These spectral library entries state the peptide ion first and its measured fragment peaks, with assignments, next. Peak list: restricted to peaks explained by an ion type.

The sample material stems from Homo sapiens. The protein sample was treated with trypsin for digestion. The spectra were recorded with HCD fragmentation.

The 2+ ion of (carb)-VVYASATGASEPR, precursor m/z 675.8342
```text
102.055 (100) [immonium E]
115.087 (303) [a1]
136.076 (410) [immonium Y]
143.081 (544) [b1]
175.119 (61) [y1]
189.087 (53) [int(SE-CO)]
207.113 (53) [int(YA-CO)]
217.082 (150) [int(SE)]
235.107 (117) [int(YA)]
235.144 (91) [int(VY-CO)]
242.150 (1000) [b2]
263.139 (73) [int(VY)]
272.172 (371) [y2]
334.176 (77) [int(VYA)]
377.218 (51) [a3]
405.213 (562) [b3]
429.209 (53) [y9-H2O++]
476.250 (296) [b4]
488.246 (120) [y4]
545.271 (83) [b5-H2O]
546.258 (127) [y11-H2O++]
559.282 (84) [y5]
563.281 (66) [b5]
616.305 (432) [y6]
717.353 (523) [y7]
788.389 (342) [y8]
857.410 (81) [y9-H2O]
875.421 (807) [y9]
928.443 (71) [y10-H2O]
946.458 (442) [y10]
1109.522 (303) [y11]
1208.588 (110) [y12]
```
Confidence: 0.99

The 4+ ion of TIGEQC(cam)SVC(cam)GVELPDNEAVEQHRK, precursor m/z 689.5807
```text
101.072 (47) [immonium Q]
102.056 (49) [immonium E]
129.103 (140) [y1-H2O]
133.044 (230) [immonium C(cam)]
157.098 (74) [int(GV)]
187.073 (34) [int(GE)]
187.145 (396) [a2]
213.088 (39) [int(PD)]
215.140 (192) [b2]
218.061 (98) [int(C(cam)G)]
229.120 (50) [int(VE)]
286.141 (107) [int(GVE)]
303.215 (41) [y2]
315.132 (70) [int(GEQ)]
317.130 (133) [int(VC(cam)G)]
327.132 (40) [int(PDN)]
401.207 (36) [b4]
429.198 (39) [int(EAVE)]
440.279 (53) [y3]
441.556 (118) [y11+++]
446.173 (98) [int(C(cam)GVE)]
456.174 (49) [int(PDNE)]
527.213 (33) [int(PDNEA)]
529.267 (39) [b5]
555.790 (98) [y9++]
568.334 (80) [y4]
613.304 (64) [y10++]
627.637 (48) [y16+++]
652.823 (44) [y11-H2O++]
653.322 (81) [y11-NH3++]
661.830 (1000) [y11++]
697.378 (126) [y5]
709.859 (36) [y12-NH3++]
718.373 (315) [y12++]
758.319 (144) [b7-H2O]
773.889 (121) [y13-H2O++]
774.391 (152) [y13-H2O++ 13C]
776.327 (83) [b7]
782.894 (388) [y13++]
796.447 (71) [y6]
832.431 (75) [y14++]
857.388 (90) [b8-H2O]
860.939 (269) [y15++]
867.486 (101) [y7]
875.396 (79) [b8]
932.441 (48) [y16-NH3++]
940.955 (263) [y16++]
996.528 (39) [y8]
1074.441 (64) [b10-H2O]
1092.445 (90) [b10]
1110.572 (67) [y9]
1225.600 (37) [y10]
1322.653 (248) [y11]
```
Confidence: 0.99

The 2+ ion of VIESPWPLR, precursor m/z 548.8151
```text
102.056 (58) [immonium E]
159.093 (85) [immonium W]
175.120 (87) [y1]
185.166 (943) [a2]
213.161 (376) [b2]
215.140 (39) [int(IE-CO)]
243.135 (57) [int(IE)]
256.147 (29) [int(PW-CO)]
284.141 (36) [int(PW)]
330.168 (33) [int(IES)]
334.700 (91) [y5++]
342.205 (83) [b3]
368.232 (68) [y3-NH3]
378.220 (29) [y6++]
385.258 (176) [y3]
429.234 (30) [b4]
571.340 (51) [y4]
668.392 (466) [y5]
755.425 (404) [y6]
866.457 (109) [y7-H2O]
884.468 (1000) [y7]
997.550 (89) [y8]
```
Confidence: 0.99

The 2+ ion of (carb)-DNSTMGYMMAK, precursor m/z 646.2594
```text
104.053 (117) [immonium M]
129.102 (154) [y1-H2O]
130.086 (127) [y1-NH3]
131.045 (243) [a1]
136.075 (68) [immonium Y]
147.113 (327) [y1]
159.040 (408) [b1]
174.087 (99) [int(NS-CO)]
184.071 (56) [int(NS-H2O)]
200.139 (59) [y2-H2O]
202.082 (116) [int(NS)]
218.150 (471) [y2]
255.072 (86) [b2-H2O]
256.056 (48) [b2-NH3]
273.083 (459) [b2]
332.120 (118) [a3]
342.104 (369) [b3-H2O]
349.190 (366) [y3]
352.132 (146) [int(MGY)]
360.114 (173) [b3]
443.152 (430) [b4-H2O]
461.162 (68) [b4]
480.230 (291) [y4]
483.173 (56) [int(MGYM)]
501.216 (62) [y9-H2O++]
558.237 (48) [y10-H2O++]
574.191 (70) [b5-H2O]
643.294 (150) [y5]
649.224 (77) [b6]
700.315 (1000) [y6]
831.355 (776) [y7]
932.403 (517) [y8]
1019.435 (244) [y9]
1133.477 (64) [y10]
```
Confidence: 0.99